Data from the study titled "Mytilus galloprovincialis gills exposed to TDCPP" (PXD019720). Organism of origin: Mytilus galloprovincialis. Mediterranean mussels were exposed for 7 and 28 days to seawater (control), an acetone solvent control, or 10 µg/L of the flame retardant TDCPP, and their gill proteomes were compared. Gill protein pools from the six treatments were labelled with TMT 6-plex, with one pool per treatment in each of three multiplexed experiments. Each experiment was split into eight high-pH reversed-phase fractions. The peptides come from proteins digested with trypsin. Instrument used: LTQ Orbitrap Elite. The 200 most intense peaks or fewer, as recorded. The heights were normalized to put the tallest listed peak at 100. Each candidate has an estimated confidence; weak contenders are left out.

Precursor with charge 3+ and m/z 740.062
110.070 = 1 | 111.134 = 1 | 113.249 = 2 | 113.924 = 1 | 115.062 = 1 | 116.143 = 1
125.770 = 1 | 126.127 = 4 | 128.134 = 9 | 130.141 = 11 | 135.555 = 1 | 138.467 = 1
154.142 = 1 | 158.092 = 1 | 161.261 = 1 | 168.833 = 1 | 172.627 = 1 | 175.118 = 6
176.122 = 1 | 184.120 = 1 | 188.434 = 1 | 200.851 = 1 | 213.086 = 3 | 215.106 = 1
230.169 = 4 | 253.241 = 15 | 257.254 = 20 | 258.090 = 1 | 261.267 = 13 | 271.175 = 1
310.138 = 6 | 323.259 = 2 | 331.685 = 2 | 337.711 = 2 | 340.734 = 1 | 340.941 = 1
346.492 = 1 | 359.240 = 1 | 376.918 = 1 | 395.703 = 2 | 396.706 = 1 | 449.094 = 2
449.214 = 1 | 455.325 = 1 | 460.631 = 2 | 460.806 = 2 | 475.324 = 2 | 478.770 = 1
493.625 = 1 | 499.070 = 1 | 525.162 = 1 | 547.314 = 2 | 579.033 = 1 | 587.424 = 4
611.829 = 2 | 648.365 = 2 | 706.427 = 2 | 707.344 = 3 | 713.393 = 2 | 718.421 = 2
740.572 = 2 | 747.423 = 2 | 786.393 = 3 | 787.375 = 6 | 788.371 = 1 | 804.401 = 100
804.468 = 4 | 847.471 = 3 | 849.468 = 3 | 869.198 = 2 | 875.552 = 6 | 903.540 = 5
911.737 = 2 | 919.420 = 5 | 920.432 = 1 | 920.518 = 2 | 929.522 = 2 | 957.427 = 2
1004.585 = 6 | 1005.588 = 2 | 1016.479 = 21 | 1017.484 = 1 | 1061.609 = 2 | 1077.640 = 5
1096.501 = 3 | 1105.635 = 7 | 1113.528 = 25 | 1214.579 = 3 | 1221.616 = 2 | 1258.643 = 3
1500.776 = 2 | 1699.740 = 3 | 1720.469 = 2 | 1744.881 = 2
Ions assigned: tag reporter 126.127 | tag reporter 128.134 | tag reporter 130.141 | y1-NH3+ 158.092 | y1+ 175.118 | y1+ M+1 176.122 | int. PD 213.086 | intact tag 230.169 | int. PC(cam) 258.090 | y2-NH3+ 271.175 | int. PPD 310.138 | y3+ 359.240 | y5+ 547.314 | b1+ 587.424 | y6+ 707.344 | b10-H2O++ 747.423 | y7-H2O+ 786.393 | y7-NH3+ 787.375 | y7-NH3+ M+1 788.371 | y7+ 804.401 | b3+ 804.468 | a4+ 875.552 | b4+ 903.540 | y8+ 919.420 | y8+ M+1 920.432 | b5+ 1004.585 | b5+ M+1 1005.588 | y9+ 1016.479 | y9+ M+1 1017.484 | a6+ 1077.640 | y10-NH3+ 1096.501 | b6+ 1105.635 | y10+ 1113.528 | y11+ 1214.579
Proposed sequence: (tmt)-K(tmt)C(cam)GVTTPPDPC(cam)TSALR
Reliability: near certain, 99%
Modifications: a TMT 6/10/11-plex tag on the N-terminus, a TMT 6/10/11-plex tag on K1, carbamidomethylation on C2 and carbamidomethylation on C11 | Chemical formula: C88[13C]8H162N24[15N]2O29S2 | Monoisotopic mass: 2217.1652 Da | Intensity explained: 66% | Bond coverage: 12 of 15 | Measured neutral mass: 2217.164 Da | Order not shown by the fragments: C2-G3, T12-S13, A14-L15